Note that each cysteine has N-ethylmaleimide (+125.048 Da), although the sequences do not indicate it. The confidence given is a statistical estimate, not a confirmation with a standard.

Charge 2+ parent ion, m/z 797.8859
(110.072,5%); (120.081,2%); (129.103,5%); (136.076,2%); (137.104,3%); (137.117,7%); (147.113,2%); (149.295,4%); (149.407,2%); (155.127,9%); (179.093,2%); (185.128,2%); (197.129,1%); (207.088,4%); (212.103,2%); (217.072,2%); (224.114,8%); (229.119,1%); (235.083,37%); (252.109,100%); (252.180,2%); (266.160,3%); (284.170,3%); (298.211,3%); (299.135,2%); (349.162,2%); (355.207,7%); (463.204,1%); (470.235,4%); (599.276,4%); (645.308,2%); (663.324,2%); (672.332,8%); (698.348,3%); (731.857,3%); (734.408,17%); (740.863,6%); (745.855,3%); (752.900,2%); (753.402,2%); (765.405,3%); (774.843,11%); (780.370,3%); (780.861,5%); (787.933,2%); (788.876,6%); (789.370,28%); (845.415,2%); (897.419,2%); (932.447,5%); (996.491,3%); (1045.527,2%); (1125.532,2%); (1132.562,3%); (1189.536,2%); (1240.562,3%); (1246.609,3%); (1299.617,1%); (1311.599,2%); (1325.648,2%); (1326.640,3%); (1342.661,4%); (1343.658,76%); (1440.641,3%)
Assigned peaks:
- 155.127: y1 +K[Label:13C(6)15N(2)]
- 284.170: y2 +E
- 355.207: y3 +A
- 470.235: y4 +D
- 599.276: y5 +E
- 698.348: y6 +V
- 845.415: y7 +F
- 932.447: y8 +S
- 1045.527: y9 +L
- 1132.562: y10 +S
- 1246.609: y11 +N
- 1343.658: y12 +P
- 672.332: y12^2
- 740.863: y13^2 +H
- 252.109: b2 +NH
- 349.162: b3 +P
- 463.204: b4 +N
- 663.324: b6 +SL
- 897.419: b8 +SF
- 996.491: b9 +V
- 1125.532: b10 +E
- 1240.562: b11 +D
- 1311.599: b12 +A
- 1440.641: b13 +E
- 137.117: y1-18
- 266.160: y2-18
- 1325.648: y12-18
- 1326.640: y12-17
- 731.857: y13-18^2
- 235.083: b2-17
- 645.308: b6-18
- 224.114: a2
- 788.876: parent-18^2
- 789.370: parent-17^2
- 212.103: internal PN
- 229.119: internal VE
- 299.135: internal PNS
- 110.072: imm H
- 120.081: imm F
Top candidate: NHPNSLSFVEDAEK[Label:13C(6)15N(2)] (firm, 99%)
Mods: a heavy SILAC label on K14
Formula: C62[13C]6H103N17[15N]2O25
Precursor mass error: +3.6 ppm
Backbone bonds with an ion: 13 of 13
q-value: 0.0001
Source protein: Apoptosis inhibitor 5 homolog (cass, Q9V431)
Observed mass: 1593.757 Da
Residues the ladder does not order: none

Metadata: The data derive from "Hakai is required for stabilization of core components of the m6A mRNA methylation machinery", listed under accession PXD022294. Biological source: Drosophila melanogaster. Experimental condition: strain: S2R+; material: cells; silac mix: Hakai knockdown (heavy) vs lacZ control knockdown (light), forward. Digested with trypsin. The instrument was Q Exactive Plus, and the fragmentation method was HCD.